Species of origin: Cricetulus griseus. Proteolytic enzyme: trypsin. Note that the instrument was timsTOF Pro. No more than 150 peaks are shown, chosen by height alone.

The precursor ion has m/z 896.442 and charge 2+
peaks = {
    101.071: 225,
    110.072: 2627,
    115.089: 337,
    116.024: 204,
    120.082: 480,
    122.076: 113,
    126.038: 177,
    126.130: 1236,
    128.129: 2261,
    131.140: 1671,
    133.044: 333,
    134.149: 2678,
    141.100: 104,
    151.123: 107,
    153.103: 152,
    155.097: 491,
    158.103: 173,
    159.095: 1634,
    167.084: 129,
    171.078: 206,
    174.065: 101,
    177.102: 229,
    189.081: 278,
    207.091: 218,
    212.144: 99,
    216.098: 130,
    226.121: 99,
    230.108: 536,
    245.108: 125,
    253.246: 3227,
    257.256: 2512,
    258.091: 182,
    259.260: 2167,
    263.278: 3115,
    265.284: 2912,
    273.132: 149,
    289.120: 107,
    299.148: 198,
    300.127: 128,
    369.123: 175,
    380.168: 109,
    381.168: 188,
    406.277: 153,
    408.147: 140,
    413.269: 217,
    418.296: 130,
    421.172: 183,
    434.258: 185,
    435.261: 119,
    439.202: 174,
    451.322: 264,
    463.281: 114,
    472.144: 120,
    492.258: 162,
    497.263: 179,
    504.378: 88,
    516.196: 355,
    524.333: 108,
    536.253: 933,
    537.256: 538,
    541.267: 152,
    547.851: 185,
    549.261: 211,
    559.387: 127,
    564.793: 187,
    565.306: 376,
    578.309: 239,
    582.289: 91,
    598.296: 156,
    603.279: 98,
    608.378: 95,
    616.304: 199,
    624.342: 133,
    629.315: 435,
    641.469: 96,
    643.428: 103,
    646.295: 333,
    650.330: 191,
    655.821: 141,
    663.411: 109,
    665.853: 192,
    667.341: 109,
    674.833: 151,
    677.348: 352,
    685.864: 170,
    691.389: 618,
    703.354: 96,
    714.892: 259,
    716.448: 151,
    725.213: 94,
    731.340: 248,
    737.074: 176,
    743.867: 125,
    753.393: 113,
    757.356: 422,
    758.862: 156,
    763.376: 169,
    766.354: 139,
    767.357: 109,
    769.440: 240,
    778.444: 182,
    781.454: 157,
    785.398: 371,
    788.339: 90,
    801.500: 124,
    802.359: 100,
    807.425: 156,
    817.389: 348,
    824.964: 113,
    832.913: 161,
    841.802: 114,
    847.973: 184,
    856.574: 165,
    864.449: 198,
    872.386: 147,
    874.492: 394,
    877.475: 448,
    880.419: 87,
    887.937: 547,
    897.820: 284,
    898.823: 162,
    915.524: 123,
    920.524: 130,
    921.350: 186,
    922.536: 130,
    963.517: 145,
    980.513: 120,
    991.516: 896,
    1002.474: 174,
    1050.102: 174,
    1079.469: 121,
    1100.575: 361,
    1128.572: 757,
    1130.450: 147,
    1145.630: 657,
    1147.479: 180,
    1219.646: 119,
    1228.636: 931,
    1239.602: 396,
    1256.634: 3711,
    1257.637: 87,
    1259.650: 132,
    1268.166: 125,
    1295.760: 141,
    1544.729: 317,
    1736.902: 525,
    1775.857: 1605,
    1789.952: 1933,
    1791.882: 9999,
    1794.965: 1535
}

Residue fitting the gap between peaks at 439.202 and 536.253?
With a residue mass of 97.053, proline (P) matches the gap of 97.051.

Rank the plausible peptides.
[TMTpro]-EGSIWNHQPC[Carbamidomethyl]FL
Assignment confidence: 99%

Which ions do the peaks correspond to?
y3 +C[Carbamidomethyl]FL at 439.202, y4 +P at 536.253, b1 +[TMTpro]-E at 434.258, b3 +GS at 578.309, b4 +I at 691.389, b5 +W at 877.475, b6 +N at 991.516, b7 +H at 1128.572, b7(2+) at 564.793, b8 +Q at 1256.634, b9(2+) +P at 677.348, b10(2+) +C[Carbamidomethyl] at 757.356, b8-NH3 at 1239.602, a2 at 463.281, a6 at 963.517, a7 at 1100.575, a8 at 1228.636, prec-NH3(2+) at 887.937, prec at 1791.882, int(NHQ) at 380.168, imm Q at 101.071, imm H at 110.072, imm F at 120.082, imm C(cam) at 133.044, tag reporter at 126.130, tag reporter at 128.129, tag reporter at 131.140, tag reporter at 134.149, y4 M+1 at 537.256, b8 M+1 at 1257.637